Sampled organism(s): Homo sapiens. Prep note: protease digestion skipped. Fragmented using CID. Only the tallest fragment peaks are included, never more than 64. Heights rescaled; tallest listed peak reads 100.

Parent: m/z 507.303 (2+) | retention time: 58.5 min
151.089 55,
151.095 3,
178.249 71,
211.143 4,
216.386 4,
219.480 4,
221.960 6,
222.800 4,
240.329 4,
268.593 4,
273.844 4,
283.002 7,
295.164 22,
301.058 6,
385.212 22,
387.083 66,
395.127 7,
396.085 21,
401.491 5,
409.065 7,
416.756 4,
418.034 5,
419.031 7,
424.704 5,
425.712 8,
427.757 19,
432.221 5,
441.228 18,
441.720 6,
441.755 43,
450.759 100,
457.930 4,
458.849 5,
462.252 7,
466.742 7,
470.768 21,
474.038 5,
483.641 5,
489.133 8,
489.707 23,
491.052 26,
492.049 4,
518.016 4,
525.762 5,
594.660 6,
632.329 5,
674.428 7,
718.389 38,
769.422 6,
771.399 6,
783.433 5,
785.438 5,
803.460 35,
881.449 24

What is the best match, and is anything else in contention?
LPSSRIEVL (confidence 0.99)

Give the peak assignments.
450.759 is y8(2+); 441.755 is b8(2+); 803.460 is y7; 783.433 is b7; 211.143 is b2

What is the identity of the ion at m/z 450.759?
The ion y8(2+) accounts for m/z 450.759: the last 8 residues (PSSRIEVL), charge 2+.

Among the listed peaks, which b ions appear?
b2, b7 and b8.

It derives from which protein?
USP6 N-terminal-like protein (USP6NL, Q92738), residues 693 to 701.

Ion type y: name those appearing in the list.
y7 and y8.